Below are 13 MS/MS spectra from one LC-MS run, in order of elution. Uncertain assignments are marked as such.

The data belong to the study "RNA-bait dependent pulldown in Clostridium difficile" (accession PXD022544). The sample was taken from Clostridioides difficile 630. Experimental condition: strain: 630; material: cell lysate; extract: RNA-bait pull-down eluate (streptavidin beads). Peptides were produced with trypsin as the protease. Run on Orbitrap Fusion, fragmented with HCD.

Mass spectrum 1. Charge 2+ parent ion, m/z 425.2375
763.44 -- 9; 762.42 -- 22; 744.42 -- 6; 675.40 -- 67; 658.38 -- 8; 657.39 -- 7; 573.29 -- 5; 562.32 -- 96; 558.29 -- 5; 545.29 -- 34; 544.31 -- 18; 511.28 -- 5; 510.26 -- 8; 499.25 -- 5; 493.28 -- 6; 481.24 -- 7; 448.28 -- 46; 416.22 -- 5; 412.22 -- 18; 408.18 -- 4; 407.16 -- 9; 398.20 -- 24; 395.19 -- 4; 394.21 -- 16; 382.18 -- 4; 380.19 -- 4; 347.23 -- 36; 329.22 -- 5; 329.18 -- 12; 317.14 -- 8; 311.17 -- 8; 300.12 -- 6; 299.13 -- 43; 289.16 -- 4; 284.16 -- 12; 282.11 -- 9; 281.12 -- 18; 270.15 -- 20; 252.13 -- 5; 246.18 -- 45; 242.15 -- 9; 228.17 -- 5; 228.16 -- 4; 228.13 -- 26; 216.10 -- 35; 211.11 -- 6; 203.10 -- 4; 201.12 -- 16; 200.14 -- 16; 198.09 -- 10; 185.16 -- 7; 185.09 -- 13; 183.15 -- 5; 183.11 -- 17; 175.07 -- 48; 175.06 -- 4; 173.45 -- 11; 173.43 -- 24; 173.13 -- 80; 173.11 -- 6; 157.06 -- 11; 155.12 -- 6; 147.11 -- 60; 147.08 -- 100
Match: SSLNTTVK - near certain
Modified residues: none; Elemental formula: C35H64N10O14; Matched intensity: 75%; Species: Clostridioides difficile
Matched peaks: 147.08 [a2], 147.11 [y1], 157.06 [b2-18], 173.13 [SL-28 internal], 175.07 [b2], 183.11 [SL-18 internal], 185.09 [TT-18 internal], 198.09 [NT-18 internal], 200.14 [LN-28 internal], 201.12 [SL internal], 203.10 [TT internal], 216.10 [NT internal], 228.13 [LN internal], 228.17 [y2-18], 246.18 [y2], 270.15 [b3-18], 299.13 [NTT-18 internal], 311.17 [LNT-18 internal], 317.14 [NTT internal], 329.18 [LNT internal], 329.22 [y3-18], 347.23 [y3], 416.22 [SLNT internal], 448.28 [y4], 544.31 [y5-18], 545.29 [y5-17], 562.32 [y5], 658.38 [y6-17], 675.40 [y6], 744.42 [y7-18]

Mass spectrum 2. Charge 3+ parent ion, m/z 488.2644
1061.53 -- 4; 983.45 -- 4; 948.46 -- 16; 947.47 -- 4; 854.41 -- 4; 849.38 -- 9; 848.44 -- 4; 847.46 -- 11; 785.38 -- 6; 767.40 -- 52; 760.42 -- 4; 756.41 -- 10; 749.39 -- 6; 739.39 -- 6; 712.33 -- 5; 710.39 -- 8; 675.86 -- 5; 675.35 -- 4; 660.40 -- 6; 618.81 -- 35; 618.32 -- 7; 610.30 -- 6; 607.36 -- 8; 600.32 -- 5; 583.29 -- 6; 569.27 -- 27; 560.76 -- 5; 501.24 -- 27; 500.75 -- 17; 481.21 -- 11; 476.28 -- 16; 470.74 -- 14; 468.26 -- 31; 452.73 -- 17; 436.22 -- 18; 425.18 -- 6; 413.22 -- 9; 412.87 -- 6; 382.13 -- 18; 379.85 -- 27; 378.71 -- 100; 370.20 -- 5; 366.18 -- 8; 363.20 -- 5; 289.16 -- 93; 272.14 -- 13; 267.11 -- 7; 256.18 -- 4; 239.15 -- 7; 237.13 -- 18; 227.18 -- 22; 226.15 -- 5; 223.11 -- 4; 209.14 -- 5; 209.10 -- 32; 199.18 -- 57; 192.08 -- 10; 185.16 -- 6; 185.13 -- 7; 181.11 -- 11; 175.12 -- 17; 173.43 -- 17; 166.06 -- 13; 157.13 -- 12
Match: ATVSGQIVFDRNR - long shot
Matched peaks: 175.12 [y1], 272.14 [y2-17], 289.16 [y2], 739.39 [b8-17], 756.41 [b8]

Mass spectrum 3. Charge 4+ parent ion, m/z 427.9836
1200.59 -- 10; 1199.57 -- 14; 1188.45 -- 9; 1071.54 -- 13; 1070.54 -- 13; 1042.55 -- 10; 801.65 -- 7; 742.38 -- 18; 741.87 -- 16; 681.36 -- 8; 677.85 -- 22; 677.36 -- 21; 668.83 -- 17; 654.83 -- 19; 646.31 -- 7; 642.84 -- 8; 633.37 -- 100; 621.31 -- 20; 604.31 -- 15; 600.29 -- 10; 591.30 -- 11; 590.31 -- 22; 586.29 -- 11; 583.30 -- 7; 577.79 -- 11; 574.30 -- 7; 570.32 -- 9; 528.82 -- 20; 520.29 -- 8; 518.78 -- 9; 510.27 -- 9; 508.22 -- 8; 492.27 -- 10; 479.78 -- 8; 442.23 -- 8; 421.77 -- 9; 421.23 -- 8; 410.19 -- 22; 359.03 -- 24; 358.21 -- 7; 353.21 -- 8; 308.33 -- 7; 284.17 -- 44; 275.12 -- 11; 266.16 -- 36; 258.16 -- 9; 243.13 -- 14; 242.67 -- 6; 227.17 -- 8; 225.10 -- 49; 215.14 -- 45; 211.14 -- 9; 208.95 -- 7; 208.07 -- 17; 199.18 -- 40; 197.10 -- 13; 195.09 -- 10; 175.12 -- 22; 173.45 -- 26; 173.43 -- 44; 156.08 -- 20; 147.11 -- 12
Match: ILEGLRDKYEAHHK - near certain
Modified residues: none; Elemental formula: C76H121N23O22; Matched intensity: 23%; Species: Clostridioides difficile
Matched peaks: 147.11 [y1], 199.18 [a2], 227.17 [b2], 266.16 [y2-18], 284.17 [y2], 421.23 [y3], 492.27 [y4], 583.30 [y9-18^2], 621.31 [y5], 677.36 [y11^2], 741.87 [y12^2], 742.38 [y12^2 iso1]

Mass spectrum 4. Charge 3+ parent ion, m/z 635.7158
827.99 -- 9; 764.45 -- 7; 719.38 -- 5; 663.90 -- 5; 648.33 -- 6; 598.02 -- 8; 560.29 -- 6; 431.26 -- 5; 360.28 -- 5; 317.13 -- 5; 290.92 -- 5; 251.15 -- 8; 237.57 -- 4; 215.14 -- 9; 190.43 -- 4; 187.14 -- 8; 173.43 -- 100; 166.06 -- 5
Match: IHKTRQPILVGTVSVEK - likely
Matched peaks: 251.15 [b2], 431.26 [b7^2], 598.02 [y16^3], 663.90 [b12-18^2], 719.38 [y7], 764.45 [b6], 827.99 [y15^2]

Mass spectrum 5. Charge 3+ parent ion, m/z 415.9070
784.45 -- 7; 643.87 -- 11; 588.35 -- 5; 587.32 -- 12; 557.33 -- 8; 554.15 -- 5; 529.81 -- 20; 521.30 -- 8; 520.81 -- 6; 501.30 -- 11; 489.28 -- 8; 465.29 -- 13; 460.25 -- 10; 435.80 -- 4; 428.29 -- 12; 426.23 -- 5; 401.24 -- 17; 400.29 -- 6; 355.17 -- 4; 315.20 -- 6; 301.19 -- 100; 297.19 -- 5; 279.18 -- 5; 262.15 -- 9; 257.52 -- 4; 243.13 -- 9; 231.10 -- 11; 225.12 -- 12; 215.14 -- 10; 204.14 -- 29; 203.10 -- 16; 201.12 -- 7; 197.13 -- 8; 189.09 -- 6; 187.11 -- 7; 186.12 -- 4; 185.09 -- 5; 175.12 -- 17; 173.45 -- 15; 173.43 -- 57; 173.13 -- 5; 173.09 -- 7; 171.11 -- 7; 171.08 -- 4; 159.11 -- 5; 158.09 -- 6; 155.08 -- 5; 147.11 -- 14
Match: KSVLESTSLPGK - near certain
Modified residues: none; Elemental formula: C54H96N14O19; Matched intensity: 36%; Species: Clostridioides difficile
Matched peaks: 147.11 [y1], 186.12 [y2-18], 187.11 [y2-17], 204.14 [y2], 297.19 [b3-18], 301.19 [y3], 315.20 [b3], 400.29 [a4], 428.29 [b4], 501.30 [y5], 557.33 [b5]

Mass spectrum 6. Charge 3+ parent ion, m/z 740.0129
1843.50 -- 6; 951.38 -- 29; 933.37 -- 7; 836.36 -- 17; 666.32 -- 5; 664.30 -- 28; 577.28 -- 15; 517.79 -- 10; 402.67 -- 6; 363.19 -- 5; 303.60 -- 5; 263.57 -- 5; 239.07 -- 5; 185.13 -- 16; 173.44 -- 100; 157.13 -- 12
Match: ALLVDGHGNFGSVDGDSPASM[Oxidation]R - toss-up
Matched peaks: 157.13 [a2], 185.13 [b2], 577.28 [y5], 664.30 [y6], 836.36 [y8], 933.37 [y9-18], 951.38 [y9]

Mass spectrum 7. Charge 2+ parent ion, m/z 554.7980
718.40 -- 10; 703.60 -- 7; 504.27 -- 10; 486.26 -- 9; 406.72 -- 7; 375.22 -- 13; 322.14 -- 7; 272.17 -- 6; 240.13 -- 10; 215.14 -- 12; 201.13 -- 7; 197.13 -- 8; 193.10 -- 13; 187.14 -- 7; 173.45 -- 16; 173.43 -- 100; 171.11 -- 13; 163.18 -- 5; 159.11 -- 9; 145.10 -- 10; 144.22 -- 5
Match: GIGYTLEKDI - very likely
Modified residues: none; Elemental formula: C50H81N11O17; Matched intensity: 19%; Species: Clostridioides difficile
Matched peaks: 171.11 [b2], 375.22 [y3], 486.26 [y4-18], 504.27 [y4], 718.40 [y6]

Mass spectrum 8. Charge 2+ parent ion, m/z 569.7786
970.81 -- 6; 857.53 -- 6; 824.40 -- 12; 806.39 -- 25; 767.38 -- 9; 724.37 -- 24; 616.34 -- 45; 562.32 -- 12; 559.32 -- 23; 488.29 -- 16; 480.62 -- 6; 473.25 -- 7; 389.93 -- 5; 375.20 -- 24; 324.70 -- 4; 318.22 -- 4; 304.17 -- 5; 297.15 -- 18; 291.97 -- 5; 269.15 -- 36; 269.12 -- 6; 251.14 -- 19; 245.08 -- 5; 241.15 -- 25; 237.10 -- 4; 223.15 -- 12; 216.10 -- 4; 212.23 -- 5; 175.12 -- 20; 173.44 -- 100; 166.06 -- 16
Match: no reliable match

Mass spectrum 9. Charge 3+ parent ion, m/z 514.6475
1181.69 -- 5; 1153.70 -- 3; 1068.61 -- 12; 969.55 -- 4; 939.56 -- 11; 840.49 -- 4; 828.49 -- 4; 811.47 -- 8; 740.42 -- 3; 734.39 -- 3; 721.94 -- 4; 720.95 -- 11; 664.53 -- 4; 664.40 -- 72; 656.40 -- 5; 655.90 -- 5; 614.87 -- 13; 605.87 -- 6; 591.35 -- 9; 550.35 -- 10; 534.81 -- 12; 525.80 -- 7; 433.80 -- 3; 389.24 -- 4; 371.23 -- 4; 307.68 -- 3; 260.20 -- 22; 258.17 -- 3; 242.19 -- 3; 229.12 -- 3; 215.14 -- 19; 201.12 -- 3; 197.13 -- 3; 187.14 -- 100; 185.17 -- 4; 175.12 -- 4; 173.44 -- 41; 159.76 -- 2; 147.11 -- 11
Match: TLVELREIAKELK - near certain
Modified residues: none; Elemental formula: C69H124N18O21; Matched intensity: 64%; Species: Clostridioides difficile
Matched peaks: 147.11 [y1], 187.14 [a2], 197.13 [b2-18], 201.12 [VE-28 internal], 215.14 [b2], 229.12 [VE internal], 242.19 [y2-18], 260.20 [y2], 371.23 [y3-18], 389.24 [y3], 550.35 [y9^2], 605.87 [y10-18^2], 614.87 [y10^2], 664.40 [y11^2], 720.95 [y12^2], 1153.70 [b10]

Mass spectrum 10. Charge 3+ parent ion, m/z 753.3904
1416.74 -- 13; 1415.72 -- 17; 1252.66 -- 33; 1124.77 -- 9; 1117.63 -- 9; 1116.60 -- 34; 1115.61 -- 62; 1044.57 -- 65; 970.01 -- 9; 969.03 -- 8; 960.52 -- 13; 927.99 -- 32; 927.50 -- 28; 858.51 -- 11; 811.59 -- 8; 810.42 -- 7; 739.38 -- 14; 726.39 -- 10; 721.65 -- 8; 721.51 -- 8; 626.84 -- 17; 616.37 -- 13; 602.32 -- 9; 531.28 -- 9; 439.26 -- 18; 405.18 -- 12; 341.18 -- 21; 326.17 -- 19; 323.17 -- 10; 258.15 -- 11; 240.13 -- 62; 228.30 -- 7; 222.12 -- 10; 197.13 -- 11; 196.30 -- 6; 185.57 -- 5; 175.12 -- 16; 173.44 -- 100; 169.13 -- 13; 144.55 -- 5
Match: EKM[Oxidation]PVELYHAGEEITQLVR - near certain
Modified residues: oxidation on M3; Elemental formula: C99H160N26O32S; Matched intensity: 59%; Species: Clostridioides difficile
Matched peaks: 169.13 [PV-28 internal], 175.12 [y1], 197.13 [PV internal], 240.13 [b2-18], 258.15 [b2], 326.17 [PVE internal], 341.18 [b3-64], 405.18 [b3], 439.26 [PVEL internal], 602.32 [PVELY internal], 616.37 [y5], 626.84 [y11^2], 739.38 [PVELYH internal], 858.51 [y7], 927.50 [y16^2], 1044.57 [y9], 1115.61 [y10], 1252.66 [y11], 1415.72 [y12]

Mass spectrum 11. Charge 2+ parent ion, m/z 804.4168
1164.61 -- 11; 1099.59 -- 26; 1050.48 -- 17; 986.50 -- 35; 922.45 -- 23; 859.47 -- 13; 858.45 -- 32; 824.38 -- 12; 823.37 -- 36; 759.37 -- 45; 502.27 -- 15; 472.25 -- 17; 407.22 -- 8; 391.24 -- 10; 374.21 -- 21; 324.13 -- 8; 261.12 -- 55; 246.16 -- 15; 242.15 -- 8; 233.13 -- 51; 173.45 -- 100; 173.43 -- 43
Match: IAPYLQVGFM[Oxidation]PEAR - very likely
Modified residues: oxidation on M10; Elemental formula: C74H114N18O20S; Matched intensity: 38%
Matched peaks: 246.16 [y2], 472.25 [y4], 759.37 [y7-64], 823.37 [y7], 858.45 [y8-64], 922.45 [y8], 986.50 [y9-64], 1099.59 [y10-64]

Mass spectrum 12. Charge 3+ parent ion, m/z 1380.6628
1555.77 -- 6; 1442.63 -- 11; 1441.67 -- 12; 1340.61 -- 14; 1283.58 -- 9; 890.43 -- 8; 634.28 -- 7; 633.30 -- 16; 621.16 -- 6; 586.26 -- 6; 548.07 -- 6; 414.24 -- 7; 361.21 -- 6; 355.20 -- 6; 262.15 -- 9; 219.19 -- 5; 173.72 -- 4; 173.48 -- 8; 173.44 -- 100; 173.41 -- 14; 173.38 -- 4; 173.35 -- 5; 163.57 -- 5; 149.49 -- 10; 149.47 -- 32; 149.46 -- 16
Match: no reliable match

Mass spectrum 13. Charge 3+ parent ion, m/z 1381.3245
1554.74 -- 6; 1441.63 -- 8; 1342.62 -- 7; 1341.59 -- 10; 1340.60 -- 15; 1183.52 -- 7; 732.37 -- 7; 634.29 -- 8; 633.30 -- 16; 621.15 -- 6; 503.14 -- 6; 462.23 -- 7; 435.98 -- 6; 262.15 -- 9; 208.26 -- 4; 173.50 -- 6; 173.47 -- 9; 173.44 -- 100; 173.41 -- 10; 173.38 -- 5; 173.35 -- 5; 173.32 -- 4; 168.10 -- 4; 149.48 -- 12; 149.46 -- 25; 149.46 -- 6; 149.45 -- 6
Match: none found